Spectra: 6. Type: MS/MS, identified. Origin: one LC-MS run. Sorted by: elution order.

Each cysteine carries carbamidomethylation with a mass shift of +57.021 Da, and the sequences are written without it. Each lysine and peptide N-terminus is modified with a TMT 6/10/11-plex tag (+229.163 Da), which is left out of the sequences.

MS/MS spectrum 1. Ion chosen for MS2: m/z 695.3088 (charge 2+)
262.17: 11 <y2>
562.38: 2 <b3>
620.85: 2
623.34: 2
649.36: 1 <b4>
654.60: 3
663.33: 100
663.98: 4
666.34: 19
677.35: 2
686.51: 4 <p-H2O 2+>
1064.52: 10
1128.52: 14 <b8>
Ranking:
  NFASCM(ox)GDSR (prob. 90%)
Precursor mass error: +1.1 ppm
Protein match: Influenza virus NS1A-binding protein (IVNS1ABP, Q9Y6Y0)
Position in protein: 139-148

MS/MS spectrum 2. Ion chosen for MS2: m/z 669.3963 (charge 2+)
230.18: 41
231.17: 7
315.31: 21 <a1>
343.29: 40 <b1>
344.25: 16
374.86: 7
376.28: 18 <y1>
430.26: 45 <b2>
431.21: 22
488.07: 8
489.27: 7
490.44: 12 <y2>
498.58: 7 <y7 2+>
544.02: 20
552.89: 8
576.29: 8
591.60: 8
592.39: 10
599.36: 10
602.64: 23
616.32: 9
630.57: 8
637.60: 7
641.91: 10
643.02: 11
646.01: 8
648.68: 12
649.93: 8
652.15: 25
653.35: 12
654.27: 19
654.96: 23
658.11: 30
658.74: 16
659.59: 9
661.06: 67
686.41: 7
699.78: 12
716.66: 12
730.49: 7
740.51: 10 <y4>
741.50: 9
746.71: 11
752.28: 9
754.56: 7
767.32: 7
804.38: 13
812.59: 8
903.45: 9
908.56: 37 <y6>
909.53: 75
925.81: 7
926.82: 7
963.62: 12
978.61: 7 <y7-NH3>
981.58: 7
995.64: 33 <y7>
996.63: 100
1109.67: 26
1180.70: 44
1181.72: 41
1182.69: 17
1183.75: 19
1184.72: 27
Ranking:
  ISPASYNK (prob. 99%)
Precursor mass error: +1.8 ppm
Protein match: Probable helicase senataxin (SETX, Q7Z333)
Position in protein: 614-621

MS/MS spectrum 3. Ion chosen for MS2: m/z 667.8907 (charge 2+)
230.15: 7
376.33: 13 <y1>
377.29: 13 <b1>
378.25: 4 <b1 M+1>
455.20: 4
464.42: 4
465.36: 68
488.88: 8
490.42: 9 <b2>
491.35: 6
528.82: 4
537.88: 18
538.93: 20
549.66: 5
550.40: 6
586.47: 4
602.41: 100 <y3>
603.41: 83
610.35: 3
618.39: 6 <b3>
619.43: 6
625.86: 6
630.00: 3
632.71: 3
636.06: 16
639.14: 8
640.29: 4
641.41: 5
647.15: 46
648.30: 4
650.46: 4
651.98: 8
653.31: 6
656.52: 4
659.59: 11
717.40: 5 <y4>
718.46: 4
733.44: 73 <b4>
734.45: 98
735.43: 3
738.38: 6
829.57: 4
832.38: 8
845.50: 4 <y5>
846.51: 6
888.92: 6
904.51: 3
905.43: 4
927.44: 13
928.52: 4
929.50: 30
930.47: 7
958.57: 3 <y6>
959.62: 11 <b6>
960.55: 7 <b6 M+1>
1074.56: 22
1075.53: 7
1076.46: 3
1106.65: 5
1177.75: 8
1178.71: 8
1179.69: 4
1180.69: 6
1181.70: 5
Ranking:
  FIQDPEK (prob. 90%)
Precursor mass error: +1.6 ppm
Protein match: E3 ubiquitin-protein ligase UBR2 (UBR2, Q8IWV8)
Position in protein: 1143-1149

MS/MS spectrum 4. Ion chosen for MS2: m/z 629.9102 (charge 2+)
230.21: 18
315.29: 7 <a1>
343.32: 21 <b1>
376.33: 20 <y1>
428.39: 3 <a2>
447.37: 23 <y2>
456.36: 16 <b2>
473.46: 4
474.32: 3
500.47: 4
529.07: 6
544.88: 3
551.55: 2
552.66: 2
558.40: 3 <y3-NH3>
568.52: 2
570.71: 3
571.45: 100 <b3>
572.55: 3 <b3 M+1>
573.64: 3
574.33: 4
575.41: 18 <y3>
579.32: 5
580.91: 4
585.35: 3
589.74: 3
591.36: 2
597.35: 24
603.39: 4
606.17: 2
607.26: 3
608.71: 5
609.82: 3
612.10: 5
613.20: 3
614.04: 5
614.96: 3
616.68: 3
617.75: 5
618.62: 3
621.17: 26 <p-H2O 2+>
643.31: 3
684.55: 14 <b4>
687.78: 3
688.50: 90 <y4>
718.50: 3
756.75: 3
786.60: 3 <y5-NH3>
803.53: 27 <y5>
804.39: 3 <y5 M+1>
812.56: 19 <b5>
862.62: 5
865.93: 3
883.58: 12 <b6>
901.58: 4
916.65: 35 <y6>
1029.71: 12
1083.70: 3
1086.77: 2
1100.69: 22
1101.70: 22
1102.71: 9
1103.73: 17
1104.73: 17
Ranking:
  LLDLQAK (prob. 99%)
Precursor mass error: -0.3 ppm
Protein match: Centromere protein I (CENPI, Q92674)
Position in protein: 222-228

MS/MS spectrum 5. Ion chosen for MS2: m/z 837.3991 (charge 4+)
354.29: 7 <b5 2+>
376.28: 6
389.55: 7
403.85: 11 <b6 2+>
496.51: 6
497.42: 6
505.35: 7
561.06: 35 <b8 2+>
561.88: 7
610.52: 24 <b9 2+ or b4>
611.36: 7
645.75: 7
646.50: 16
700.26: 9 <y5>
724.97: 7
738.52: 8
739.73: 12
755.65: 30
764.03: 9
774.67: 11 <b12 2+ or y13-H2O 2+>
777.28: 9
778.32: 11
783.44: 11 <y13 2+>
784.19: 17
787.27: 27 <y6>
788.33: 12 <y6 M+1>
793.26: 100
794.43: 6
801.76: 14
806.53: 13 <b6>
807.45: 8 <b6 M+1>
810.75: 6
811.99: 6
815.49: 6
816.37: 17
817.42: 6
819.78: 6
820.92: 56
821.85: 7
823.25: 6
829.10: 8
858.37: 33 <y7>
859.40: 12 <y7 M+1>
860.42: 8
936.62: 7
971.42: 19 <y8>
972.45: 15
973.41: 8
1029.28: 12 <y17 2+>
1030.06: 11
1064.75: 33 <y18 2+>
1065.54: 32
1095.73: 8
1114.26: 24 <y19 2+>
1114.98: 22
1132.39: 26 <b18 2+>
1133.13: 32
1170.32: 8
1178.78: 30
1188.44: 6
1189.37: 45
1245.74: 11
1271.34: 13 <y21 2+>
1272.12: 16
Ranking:
  GHEGPVWQVAWAHPM(ox)YGNILASCSYDR (prob. 99%)
Precursor mass error: +0.7 ppm
Protein match: Protein SEC13 homolog (SEC13, P55735)
Position in protein: 55-81

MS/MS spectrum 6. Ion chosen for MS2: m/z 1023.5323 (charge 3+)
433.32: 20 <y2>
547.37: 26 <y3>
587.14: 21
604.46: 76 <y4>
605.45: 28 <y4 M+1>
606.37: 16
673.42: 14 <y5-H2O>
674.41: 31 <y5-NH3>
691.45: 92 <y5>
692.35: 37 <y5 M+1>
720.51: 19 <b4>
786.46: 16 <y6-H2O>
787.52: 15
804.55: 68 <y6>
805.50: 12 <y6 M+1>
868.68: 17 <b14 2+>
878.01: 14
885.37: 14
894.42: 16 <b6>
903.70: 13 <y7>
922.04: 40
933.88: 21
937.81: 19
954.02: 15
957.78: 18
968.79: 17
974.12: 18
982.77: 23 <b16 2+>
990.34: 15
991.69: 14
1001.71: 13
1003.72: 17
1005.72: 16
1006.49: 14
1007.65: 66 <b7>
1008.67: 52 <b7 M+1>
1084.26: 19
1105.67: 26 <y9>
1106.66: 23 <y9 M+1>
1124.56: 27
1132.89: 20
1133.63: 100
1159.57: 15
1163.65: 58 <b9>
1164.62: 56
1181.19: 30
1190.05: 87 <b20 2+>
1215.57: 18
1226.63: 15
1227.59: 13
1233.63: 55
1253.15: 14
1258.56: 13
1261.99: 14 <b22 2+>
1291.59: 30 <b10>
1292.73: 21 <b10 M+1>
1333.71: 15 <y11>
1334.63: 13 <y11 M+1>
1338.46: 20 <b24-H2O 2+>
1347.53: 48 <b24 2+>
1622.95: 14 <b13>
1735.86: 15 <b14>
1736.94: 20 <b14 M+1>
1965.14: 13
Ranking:
  NVYNSSIGVQSDEIDLSDVLSGNGK (prob. 99%)
Precursor mass error: +1.2 ppm
Protein match: Dual E2 ubiquitin-conjugating enzyme/E3 ubiquitin-protein ligase BIRC6 (BIRC6, Q9NR09)
Position in protein: 1519-1543

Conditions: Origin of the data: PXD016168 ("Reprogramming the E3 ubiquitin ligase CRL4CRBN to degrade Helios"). Species of origin: Homo sapiens. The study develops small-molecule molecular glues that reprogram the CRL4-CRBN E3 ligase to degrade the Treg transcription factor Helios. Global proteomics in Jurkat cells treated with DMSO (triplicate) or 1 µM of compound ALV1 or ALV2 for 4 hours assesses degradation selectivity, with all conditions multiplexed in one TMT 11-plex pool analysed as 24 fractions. Recorded for this sample: run type: fraction series; strain: Jurkat; material: cells; health: T-cell acute lymphoblastic leukemia cell line; time: 4 hours; tmt channels: vehicle (DMSO) x3, ALV1 1 µM, ALV2 1 µM; fraction: 8. Protein cleavage by trypsin. Acquisition: CID on Orbitrap Fusion Lumos. Fragment tolerance: 0.5 m/z.